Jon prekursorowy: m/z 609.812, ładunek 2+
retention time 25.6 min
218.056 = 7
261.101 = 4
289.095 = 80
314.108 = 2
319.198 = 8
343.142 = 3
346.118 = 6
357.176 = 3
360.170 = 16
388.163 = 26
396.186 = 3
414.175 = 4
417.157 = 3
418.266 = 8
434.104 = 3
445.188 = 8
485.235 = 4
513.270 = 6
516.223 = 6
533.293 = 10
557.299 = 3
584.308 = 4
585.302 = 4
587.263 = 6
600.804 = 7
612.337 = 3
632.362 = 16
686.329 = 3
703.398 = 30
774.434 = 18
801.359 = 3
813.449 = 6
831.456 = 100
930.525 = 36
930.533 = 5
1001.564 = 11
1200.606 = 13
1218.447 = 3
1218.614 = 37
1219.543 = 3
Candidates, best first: {"C[+57.0215]GAVGAAVDVATK": 0.99}
Modifications: carbamidomethylation on C1
Elemental formula: C50H87N15O18S
Intensity explained: 86%
Protein: carbonic anhydrase (CCNA_03687, A0A0H3CE14)
Position in protein: 183-195
Precursor neutral mass: 1217.609 Da
Stretches of unproven order: C1-G2, A11-K13
Ion assignments:
218.056 = 7 "b2"
261.101 = 4 "a3"
289.095 = 80 "b3"
314.108 = 2 "none"
319.198 = 8 "y3"
343.142 = 3 "none"
346.118 = 6 "none"
357.176 = 3 "internal AAVD"
360.170 = 16 "a4"
388.163 = 26 "b4"
396.186 = 3 "none"
414.175 = 4 "none"
417.157 = 3 "none"
418.266 = 8 "y4"
434.104 = 3 "none"
445.188 = 8 "b5"
485.235 = 4 "none"
513.270 = 6 "none"
516.223 = 6 "b6"
533.293 = 10 "y5"
557.299 = 3 "none"
584.308 = 4 "none"
585.302 = 4 "none"
587.263 = 6 "b7"
600.804 = 7 "p-H2O++"
612.337 = 3 "none"
632.362 = 16 "y6"
686.329 = 3 "b8"
703.398 = 30 "y7"
774.434 = 18 "y8"
801.359 = 3 "b9"
813.449 = 6 "y9-H2O"
831.456 = 100 "y9"
930.525 = 36 "y10"
930.533 = 5 "none"
1001.564 = 11 "y11"
1200.606 = 13 "none"
1218.447 = 3 "none"
1218.614 = 37 "p"
1219.543 = 3 "none"

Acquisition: Derived from Caulobacter vibrioides NA1000. Proteins were cut into peptides with trypsin. Analysis was carried out on timsTOF Pro.